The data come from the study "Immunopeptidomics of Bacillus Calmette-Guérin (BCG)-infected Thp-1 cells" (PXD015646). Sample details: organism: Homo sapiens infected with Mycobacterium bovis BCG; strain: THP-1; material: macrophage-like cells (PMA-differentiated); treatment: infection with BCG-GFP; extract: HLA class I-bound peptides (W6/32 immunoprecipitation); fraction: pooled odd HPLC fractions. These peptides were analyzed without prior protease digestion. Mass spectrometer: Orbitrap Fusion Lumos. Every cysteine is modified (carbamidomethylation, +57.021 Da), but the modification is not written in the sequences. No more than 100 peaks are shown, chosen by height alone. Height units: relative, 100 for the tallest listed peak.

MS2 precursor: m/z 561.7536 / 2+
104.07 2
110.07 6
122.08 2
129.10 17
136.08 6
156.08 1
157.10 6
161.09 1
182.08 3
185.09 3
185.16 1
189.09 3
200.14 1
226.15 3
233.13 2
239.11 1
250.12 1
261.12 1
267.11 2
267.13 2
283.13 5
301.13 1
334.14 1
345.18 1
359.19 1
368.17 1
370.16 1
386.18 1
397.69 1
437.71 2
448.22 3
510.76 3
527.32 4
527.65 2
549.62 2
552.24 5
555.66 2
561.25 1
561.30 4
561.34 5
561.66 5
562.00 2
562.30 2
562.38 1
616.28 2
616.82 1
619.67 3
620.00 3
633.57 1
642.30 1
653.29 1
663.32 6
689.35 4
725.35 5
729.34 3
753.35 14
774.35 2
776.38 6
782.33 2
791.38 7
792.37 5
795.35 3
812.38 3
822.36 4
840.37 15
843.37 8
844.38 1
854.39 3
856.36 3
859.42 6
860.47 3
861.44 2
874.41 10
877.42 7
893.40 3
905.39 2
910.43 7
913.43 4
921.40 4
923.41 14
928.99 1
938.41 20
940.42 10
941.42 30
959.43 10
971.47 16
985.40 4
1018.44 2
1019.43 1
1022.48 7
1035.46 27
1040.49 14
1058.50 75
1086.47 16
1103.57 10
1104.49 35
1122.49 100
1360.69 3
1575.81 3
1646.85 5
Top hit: SPM[Oxidation]QRHSTY [99%]
Chemical formula: C46H71N15O16S
Precursor mass error: +0.2 ppm
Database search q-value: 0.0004
Fragment ions:
182.08 → y1+
283.13 → y2+
370.16 → y3+
663.32 → y5+
791.38 → y6+
938.41 → y7+
1035.46 → y8+
185.09 → b2+
616.28 → b5+
753.35 → b6+
840.37 → b7+
941.42 → b8+
774.35 → y6-NH3+
874.41 → y7-CH4SO+
971.47 → y8-CH4SO+
1018.44 → y8-NH3+
689.35 → b6-CH4SO+
368.17 → b6-H2O++
776.38 → b7-CH4SO+
822.36 → b7-H2O+
877.42 → b8-CH4SO+
923.41 → b8-H2O+
157.10 → a2+
725.35 → a6+
812.38 → a7+
913.43 → a8+
1122.49 → precursor+
110.07 → immonium H
136.08 → immonium Y